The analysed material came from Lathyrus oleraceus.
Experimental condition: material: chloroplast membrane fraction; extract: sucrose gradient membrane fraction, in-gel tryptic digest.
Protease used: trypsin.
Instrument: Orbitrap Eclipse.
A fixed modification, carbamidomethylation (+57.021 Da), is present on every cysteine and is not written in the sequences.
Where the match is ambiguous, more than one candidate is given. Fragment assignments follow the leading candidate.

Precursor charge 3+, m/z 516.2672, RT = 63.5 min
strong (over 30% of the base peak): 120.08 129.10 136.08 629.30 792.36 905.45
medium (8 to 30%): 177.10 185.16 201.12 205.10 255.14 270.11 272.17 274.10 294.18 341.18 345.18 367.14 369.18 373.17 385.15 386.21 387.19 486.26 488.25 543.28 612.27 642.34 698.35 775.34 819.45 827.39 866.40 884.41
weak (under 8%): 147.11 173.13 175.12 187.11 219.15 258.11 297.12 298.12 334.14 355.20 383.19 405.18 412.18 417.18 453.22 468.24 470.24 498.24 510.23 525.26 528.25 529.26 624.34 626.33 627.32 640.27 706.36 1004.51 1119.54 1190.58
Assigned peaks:
129.10 → a2+
136.08 → Y immonium
173.13 → IS-CO internal
175.12 → y1+
201.12 → IS internal
255.14 → y2-NH3+
272.17 → y2+
274.10 → SAD internal
373.17 → SADV internal
386.21 → y3+
387.19 → ISAD internal
525.26 → b6-H2O+
543.28 → b6+
612.27 → y5-NH3+
624.34 → b7-H2O+
629.30 → y5+
642.34 → b7+
775.34 → y6-NH3+
792.36 → y6+
905.45 → y7+
1004.51 → y8+
1119.54 → y9+
1190.58 → y10+
Candidates: {"GVISADVIYNENPR": "99%"}
Modified residues: none
Elemental formula: C67H107N19O23
Theoretical neutral mass: 1545.7787 Da
Backbone bonds with an ion: 9 of 13
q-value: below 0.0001
Protein's organism: Pisum sativum
Measured neutral mass: 1545.780 Da